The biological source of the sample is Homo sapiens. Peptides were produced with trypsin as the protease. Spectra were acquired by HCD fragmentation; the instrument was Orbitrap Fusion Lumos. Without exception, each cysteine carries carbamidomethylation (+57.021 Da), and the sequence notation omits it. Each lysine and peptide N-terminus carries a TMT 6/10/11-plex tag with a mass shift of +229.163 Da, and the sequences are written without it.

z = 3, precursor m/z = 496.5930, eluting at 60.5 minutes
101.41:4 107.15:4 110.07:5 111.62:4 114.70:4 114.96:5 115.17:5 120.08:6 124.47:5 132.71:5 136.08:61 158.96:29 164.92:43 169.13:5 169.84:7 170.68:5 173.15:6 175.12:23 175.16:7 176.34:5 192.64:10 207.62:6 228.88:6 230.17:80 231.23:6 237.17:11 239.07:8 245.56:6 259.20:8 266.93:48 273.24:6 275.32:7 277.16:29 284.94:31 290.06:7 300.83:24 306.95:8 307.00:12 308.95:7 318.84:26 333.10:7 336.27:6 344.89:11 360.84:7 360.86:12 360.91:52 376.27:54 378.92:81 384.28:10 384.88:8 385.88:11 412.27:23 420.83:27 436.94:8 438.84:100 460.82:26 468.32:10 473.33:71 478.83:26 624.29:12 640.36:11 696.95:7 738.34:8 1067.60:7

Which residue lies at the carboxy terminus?
K = lysine.

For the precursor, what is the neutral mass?
Subtract 1.00728 from the m/z and multiply the result by 3: 1486.757 Da.

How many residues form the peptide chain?
Residue count: 8.

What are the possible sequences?
S[Phospho]INNYNPK, 0.98

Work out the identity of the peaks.
| m/z | ion |
|---|---|
| 376.27 | y1 |
| 473.33 | y2 |
| 237.17 | y2++ |
| 624.29 | b3 |
| 738.34 | b4 |
| 412.27 | b2-H3PO4 |
| 640.36 | b4-H3PO4 |
| 136.08 | Y immonium |
| 230.17 | intact tag |

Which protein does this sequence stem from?
YTH domain-containing family protein 2 (YTHDF2, Q9Y5A9), residues 394 to 401.

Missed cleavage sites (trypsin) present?
None.

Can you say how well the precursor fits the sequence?
Using the theoretical m/z of 496.5935, one obtains an error of -1.0 ppm.